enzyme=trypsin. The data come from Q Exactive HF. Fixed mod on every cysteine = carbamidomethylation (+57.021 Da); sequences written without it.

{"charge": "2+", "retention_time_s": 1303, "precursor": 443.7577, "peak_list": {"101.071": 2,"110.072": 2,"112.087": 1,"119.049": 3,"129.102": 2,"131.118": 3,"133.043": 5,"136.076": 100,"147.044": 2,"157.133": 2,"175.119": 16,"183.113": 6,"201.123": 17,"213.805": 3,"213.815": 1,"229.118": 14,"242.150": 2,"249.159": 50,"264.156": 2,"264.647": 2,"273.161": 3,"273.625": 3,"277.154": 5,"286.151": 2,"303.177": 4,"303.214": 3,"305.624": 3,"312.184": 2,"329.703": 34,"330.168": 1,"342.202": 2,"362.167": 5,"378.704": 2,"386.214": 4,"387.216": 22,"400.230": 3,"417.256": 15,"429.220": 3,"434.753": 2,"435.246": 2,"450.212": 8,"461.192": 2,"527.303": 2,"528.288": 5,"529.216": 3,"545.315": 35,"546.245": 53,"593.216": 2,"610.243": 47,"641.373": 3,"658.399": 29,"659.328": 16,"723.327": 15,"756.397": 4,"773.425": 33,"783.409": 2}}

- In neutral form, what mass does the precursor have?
  Applying (m/z − 1.00728) × 2 yields 885.501 Da.

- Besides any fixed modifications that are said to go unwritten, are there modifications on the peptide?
  No, none to report.

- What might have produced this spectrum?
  {"LDIQNKR": 0.99}

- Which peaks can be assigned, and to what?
  m/z 545.315: y4+
m/z 329.703: y5++
m/z 773.425: y6+
m/z 658.399: y5+
m/z 387.216: y6++
m/z 201.123: a2+
m/z 175.119: y1+
m/z 417.256: y3+
m/z 229.118: b2+
m/z 528.288: y4-NH3+
m/z 756.397: y6-NH3+
m/z 400.230: y3-NH3+
m/z 303.214: y2+
m/z 641.373: y5-NH3+
m/z 273.161: y4++
m/z 264.647: y4-NH3++
m/z 101.071: Q immonium
m/z 342.202: b3+
m/z 435.246: precursor-NH3++
m/z 378.704: y6-NH3++
m/z 434.753: precursor-H2O++
m/z 527.303: y4-H2O+
m/z 242.150: internal IQ
m/z 112.087: R-NH3 immonium